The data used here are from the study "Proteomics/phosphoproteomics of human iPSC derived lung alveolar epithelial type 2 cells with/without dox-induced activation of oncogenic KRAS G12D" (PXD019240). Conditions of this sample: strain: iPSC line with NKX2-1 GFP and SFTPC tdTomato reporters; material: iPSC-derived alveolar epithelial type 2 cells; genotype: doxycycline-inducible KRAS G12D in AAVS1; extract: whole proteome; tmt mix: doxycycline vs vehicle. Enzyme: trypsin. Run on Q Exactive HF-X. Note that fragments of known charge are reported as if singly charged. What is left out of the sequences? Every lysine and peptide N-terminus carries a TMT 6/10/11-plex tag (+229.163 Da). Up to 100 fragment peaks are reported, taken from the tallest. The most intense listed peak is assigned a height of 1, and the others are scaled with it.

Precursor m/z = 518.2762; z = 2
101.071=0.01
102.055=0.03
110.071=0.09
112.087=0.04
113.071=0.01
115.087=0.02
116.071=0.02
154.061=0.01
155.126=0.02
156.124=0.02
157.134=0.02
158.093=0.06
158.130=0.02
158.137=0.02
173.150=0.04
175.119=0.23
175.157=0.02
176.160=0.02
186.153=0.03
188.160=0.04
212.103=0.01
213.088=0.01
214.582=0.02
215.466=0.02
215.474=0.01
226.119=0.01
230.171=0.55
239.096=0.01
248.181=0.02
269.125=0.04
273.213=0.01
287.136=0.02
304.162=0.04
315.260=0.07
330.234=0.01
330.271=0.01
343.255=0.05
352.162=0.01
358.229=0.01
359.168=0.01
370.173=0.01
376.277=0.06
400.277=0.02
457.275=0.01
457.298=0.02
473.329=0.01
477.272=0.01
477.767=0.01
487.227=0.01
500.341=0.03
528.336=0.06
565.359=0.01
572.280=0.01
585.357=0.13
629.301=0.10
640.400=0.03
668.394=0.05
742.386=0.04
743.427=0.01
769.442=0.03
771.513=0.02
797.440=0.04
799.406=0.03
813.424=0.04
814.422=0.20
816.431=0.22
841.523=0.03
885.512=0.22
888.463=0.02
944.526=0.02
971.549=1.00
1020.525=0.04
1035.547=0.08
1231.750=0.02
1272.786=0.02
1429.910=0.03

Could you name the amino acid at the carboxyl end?
That is arginine (R).

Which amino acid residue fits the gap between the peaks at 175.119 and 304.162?
Spacing 129.043 -> glutamate (E), residue mass 129.043.

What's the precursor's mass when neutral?
Computed: 1034.538 Da. Method: (m/z − 1.00728) × 2.

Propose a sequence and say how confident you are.
- LGGAGM[Oxidation]ER: 0.99

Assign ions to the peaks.
102.055 = E immonium, 112.087 = R-NH3 immonium, 158.093 = y1-NH3, 175.119 = y1, 230.171 = whole tag, 287.136 = y2-NH3, 304.162 = y2, 315.260 = a1, 343.255 = b1, 400.277 = b2, 457.298 = b3, 500.341 = a4, 528.336 = b4, 572.280 = y6-CH4SO, 585.357 = b5, 629.301 = y7-CH4SO, 668.394 = b6-CH4SO, 797.440 = b7-CH4SO, 1035.547 = p

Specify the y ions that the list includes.
y1 and y2.

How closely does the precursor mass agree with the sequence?
m/z (calc) = 518.2764; error = -0.3 ppm.

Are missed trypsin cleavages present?
The peptide contains none.